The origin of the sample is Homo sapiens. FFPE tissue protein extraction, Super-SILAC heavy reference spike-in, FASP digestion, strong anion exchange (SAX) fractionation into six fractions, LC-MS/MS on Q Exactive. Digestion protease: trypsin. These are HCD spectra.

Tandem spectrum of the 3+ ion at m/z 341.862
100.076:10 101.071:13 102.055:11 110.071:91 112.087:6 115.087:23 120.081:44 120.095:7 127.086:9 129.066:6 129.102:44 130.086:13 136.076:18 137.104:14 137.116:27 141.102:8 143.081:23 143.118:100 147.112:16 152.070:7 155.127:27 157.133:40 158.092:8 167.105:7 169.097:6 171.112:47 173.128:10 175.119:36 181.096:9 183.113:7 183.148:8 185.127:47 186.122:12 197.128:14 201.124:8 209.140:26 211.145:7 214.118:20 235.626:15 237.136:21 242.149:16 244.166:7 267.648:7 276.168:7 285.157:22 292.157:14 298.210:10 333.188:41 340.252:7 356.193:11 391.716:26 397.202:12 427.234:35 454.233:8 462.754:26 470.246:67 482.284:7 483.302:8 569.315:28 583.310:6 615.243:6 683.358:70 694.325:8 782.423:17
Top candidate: VAAVNVHGTR
ID confidence: high, 99%
Lower-ranked matches: n/a
Elemental formula: C43H74N16O13 | Monoisotopic mass: 1022.5621 Da | Backbone bonds with an ion: 9 of 9 | Species: Homo sapiens | Neutral mass: 1022.564 Da
Annotation: 110.07 is Imm-H, 112.09 is Imm-R-NH3, 115.09 is AA-CO internal, 143.08 is AA internal, 143.12 is a2, 158.09 is y1-NH3, 171.11 is b2, 175.12 is y1, 186.12 is VN-CO internal, 209.14 is VH-CO internal, 214.12 is VN internal, 235.63 is y4^2, 237.14 is VH internal, 242.15 is b3, 276.17 is y2, 285.16 is y5^2, 333.19 is y3, 356.19 is AAVN internal, 391.72 is y7^2, 427.23 is y8^2, 462.75 is y9^2, 470.25 is y4, 569.32 is y5, 683.36 is y6, 782.42 is y7